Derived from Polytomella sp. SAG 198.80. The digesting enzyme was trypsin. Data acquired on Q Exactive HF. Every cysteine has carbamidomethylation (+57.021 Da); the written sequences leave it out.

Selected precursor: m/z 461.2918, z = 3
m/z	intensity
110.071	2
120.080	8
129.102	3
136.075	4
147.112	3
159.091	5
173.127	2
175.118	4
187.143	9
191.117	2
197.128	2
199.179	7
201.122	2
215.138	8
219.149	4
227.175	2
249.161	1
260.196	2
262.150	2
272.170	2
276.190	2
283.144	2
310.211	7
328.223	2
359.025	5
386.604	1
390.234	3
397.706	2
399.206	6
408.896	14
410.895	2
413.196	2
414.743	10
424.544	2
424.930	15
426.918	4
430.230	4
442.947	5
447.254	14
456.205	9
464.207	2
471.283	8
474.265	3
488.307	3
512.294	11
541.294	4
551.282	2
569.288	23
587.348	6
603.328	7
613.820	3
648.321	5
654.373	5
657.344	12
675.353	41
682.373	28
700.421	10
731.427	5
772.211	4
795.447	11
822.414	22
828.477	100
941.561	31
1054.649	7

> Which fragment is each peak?
- 147.112: y1
- 260.196: y2
- 187.143: y3²⁺
- 488.307: y4
- 603.328: y5
- 731.427: y6
- 828.477: y7
- 414.743: y7²⁺
- 941.561: y8
- 471.283: y8²⁺
- 1054.649: y9
- 227.175: b2
- 328.223: b3
- 129.102: y1-H2O
- 310.211: b3-H2O
- 199.179: a2
- 456.205: internal PKDD
- 569.288: internal PKDDI
- 682.373: internal PKDDIL

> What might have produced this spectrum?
{"ILTILPKDDILK": "99%"}

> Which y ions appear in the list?
y1, y2, y3, y4, y5, y6, y7, y8 and y9.

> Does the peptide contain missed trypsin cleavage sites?
The chain stayed uncut after K7, which makes 1.

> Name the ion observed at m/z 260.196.
Assignment for m/z 260.196: y2, i.e. the last 2 residues (LK), charge 1+.